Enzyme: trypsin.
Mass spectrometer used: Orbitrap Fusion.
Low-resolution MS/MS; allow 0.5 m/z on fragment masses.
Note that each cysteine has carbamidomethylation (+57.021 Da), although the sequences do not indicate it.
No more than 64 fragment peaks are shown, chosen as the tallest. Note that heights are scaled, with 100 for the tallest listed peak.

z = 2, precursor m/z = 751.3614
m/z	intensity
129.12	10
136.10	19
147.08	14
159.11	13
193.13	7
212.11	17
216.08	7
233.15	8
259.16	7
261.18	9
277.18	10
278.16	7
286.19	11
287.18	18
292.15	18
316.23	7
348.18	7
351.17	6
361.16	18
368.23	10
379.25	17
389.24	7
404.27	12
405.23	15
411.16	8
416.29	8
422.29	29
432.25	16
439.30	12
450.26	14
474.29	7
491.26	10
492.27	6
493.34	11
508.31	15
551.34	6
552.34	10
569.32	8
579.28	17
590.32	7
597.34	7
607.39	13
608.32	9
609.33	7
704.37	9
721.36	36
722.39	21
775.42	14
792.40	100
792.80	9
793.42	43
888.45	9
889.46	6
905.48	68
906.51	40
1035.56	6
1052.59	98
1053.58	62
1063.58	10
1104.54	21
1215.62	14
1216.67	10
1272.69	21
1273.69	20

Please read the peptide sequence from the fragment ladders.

Neutral mass 1500.708 Da (precursor m/z 751.3614, 2+).

We read the y series from the C-terminus, starting from water plus a proton (19.018):
y1 147.08: +128.06 = K/Q
y2 278.16: +131.08 = M
y3 379.25: +101.09 = T
y4 493.34: +114.09 = N
y5 607.39: +114.05 = N
y6 721.36: +113.97 = N
y7 792.40: +71.04 = A
y8 905.48: +113.08 = L/I
y9 1052.59: +147.11 = F
y10 1215.62: +163.03 = Y
y11 1272.69: +57.07 = G
MH+ exceeds the last y ion by 229.03, corresponding to a gap that may be D + N, or K/Q + T (this step gives no order)

b series from the N-terminal end, starting value H+ (1.007):
b2 159.11: +158.10 = a gap that may be A + S, or G + T (this step gives no order)
b(n) 287.18: +128.07 = a gap that may be K/Q, or A + G (this step gives no order)
b(n) 450.26: +163.08 = Y
b(n) 597.34: +147.08 = F

Joining the ladders at b 159.11 and y 1272.69: 70.92 = A

Reading, N- to C-terminus: [158.10]AGYFLANNNTM(K/Q) (unresolved stretches are given as masses). Mass does not tell L from I, so L stands for either.

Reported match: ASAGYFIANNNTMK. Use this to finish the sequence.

158.10 Da is AS, whose residues add up to 158.069.
The whole peptide comes to 1500.703 Da, against 1500.708 measured.

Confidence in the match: very strong, 99%
Annotation:
129.12  y1-H2O
136.10  imm(Y)
147.08  y1
159.11  b2
212.11  b3-H2O
259.16  a4
261.18  y2-NH3
278.16  y2
287.18  b4
361.16  y3-H2O
379.25  y3
422.29  a5
432.25  b5-H2O
450.26  b5
493.34  y4
569.32  a6
579.28  b6-H2O
590.32  y5-NH3
597.34  b6
607.39  y5
704.37  y6-NH3
721.36  y6
722.39  y6 M+1
775.42  y7-NH3
792.40  y7
888.45  y8-NH3
889.46  y8-NH3 M+1
905.48  y8
906.51  y8 M+1
1035.56  y9-NH3
1052.59  y9
1053.58  y9 M+1
1215.62  y10
1216.67  y10 M+1
1272.69  y11
1273.69  y11 M+1